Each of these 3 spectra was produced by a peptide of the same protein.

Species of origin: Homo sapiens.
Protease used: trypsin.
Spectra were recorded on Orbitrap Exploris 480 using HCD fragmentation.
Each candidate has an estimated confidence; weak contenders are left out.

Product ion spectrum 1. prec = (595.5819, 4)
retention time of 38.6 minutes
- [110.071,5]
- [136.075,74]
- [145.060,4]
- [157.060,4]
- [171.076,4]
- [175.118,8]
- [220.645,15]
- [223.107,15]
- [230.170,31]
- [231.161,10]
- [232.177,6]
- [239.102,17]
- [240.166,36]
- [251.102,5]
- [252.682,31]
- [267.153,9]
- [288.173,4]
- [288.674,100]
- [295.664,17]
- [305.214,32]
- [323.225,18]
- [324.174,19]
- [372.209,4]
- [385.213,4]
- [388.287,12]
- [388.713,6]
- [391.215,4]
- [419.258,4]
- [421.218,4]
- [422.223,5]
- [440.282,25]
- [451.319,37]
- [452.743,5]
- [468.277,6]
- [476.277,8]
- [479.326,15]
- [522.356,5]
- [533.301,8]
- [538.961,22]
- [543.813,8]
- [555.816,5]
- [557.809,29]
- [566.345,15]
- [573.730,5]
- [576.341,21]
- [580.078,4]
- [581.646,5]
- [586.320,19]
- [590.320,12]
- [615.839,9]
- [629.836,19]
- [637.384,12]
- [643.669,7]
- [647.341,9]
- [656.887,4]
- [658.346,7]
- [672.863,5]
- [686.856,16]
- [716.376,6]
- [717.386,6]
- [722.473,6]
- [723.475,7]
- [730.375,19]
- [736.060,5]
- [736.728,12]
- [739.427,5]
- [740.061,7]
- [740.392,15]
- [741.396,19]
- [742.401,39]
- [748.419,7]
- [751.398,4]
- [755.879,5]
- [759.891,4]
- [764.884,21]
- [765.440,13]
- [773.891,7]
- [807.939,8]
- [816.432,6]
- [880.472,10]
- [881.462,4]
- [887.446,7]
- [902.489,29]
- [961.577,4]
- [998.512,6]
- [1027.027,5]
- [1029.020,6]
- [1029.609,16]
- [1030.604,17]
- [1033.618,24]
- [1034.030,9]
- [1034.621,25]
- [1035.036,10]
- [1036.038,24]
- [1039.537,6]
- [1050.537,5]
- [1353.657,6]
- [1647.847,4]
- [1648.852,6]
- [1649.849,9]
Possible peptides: {"[TMTpro]-RN[Deamidated]AEQYK[TMTpro]DQADK[TMTpro]": 0.99}
Fragment ions: 136.075 immonium Y; 231.161 b1^2; 288.674 b2^2; 305.214 whole tag; 388.713 b4^2; 451.319 y1; 452.743 b5^2; 538.961 b8^3; 566.345 y2; 576.341 b2; 581.646 b9^3; 637.384 y3; 643.669 b11^3; 656.887 y6^2; 748.419 y4-17; 765.440 y4; 807.939 b8^2; 880.472 y5; 887.446 b5-17; 902.489 y10^2

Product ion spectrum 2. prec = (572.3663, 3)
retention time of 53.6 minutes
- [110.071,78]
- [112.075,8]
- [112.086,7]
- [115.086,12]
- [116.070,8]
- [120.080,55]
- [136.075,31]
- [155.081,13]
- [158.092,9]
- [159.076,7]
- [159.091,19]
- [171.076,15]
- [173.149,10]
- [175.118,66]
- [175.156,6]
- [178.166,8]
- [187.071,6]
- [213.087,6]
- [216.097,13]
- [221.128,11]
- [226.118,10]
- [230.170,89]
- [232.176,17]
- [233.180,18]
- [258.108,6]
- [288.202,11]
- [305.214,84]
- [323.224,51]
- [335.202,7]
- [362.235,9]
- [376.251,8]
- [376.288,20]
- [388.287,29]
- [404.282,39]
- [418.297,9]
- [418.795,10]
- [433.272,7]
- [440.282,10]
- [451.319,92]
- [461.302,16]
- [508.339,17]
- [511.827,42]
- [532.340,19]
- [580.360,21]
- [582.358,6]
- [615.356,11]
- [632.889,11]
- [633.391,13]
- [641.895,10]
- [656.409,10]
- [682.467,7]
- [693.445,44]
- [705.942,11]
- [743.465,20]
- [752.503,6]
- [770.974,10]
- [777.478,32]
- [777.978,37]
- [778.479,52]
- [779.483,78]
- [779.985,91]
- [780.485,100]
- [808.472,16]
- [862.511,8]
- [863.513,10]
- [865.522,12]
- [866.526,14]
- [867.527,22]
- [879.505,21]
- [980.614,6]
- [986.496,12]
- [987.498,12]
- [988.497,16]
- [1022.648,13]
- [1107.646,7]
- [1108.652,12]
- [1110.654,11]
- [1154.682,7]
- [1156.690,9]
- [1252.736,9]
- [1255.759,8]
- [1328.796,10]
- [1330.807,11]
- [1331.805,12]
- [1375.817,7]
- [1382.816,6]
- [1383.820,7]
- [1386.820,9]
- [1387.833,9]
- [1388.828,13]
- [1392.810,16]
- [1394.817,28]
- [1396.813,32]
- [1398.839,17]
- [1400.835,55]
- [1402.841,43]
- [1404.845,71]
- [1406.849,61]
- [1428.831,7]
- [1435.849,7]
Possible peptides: {"[TMTpro]-VK[TMTpro]AN[Deamidated]LEK[TMTpro]": 0.99}
Fragment ions: 305.214 whole tag; 376.288 a1; 404.282 b1; 418.795 b2^2; 451.319 y1; 511.827 b4^2; 580.360 y2; 632.889 b6^2; 633.391 b6^2 iso1; 656.409 y6^2; 693.445 y3; 808.472 y4; 879.505 y5; 1022.648 b4

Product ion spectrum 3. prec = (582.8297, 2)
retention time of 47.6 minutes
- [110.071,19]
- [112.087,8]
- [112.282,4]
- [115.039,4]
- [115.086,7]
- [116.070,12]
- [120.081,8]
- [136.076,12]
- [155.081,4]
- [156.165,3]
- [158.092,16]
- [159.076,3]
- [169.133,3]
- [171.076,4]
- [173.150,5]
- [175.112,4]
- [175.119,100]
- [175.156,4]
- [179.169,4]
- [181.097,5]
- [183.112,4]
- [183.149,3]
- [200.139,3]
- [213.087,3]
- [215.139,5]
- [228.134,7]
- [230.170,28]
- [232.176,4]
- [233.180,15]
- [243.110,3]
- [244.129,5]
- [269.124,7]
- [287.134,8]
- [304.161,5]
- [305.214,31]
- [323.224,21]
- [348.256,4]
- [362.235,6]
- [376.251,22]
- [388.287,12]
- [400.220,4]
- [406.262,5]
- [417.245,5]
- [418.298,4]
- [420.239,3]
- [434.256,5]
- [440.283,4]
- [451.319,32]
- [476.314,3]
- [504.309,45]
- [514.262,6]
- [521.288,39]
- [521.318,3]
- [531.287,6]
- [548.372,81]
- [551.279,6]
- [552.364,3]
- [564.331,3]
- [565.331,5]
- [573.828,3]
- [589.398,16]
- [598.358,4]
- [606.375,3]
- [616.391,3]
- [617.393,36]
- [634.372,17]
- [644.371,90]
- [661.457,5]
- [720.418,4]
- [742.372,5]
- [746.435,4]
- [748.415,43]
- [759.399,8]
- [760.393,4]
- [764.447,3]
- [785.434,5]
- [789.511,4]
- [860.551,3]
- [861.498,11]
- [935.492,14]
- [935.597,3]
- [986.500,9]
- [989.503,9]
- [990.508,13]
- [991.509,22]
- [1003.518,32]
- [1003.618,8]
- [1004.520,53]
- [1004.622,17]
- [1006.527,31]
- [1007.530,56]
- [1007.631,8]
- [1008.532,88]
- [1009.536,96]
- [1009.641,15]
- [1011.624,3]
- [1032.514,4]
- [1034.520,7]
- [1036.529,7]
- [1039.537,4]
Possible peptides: {"[TMTpro]-TDLNLER": 0.99}
Fragment ions: 112.087 immonium R-17; 158.092 y1-17; 175.119 y1; 287.134 y2-17; 304.161 y2; 305.214 whole tag; 400.220 y3-17; 406.262 b1; 417.245 y3; 514.262 y4-17; 521.288 b2; 531.287 y4; 573.828 parent-18^2; 606.375 a3; 634.372 b3; 644.371 y5; 720.418 a4; 742.372 y6-17; 748.415 b4; 759.399 y6; 861.498 b5

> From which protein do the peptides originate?
Myosin-9 (MYH9, P35579).